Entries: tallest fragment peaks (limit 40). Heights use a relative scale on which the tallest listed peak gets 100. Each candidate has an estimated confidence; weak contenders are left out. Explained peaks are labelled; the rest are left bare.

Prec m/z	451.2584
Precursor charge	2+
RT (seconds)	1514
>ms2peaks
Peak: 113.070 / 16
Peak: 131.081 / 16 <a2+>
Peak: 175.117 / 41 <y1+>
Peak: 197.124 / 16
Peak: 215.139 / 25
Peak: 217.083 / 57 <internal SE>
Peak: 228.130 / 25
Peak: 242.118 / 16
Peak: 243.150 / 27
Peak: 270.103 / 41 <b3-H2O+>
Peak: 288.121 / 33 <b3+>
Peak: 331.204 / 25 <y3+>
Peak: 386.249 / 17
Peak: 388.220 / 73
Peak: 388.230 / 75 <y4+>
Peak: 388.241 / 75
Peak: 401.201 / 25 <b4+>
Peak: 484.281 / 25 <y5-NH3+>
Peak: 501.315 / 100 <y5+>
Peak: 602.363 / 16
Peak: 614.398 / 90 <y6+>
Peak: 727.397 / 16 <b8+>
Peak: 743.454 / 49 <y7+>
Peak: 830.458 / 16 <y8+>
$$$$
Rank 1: ASELLGGVR
Conf.: 99%
Runners-up: none close
PTMs: none | Cleavages seen: 7 of 8 | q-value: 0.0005 | Species: Escherichia coli | Observed mass: 900.502 Da

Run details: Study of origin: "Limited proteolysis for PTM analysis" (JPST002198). For digestion, trypsin was used. These spectra were measured on TripleTOF 5600.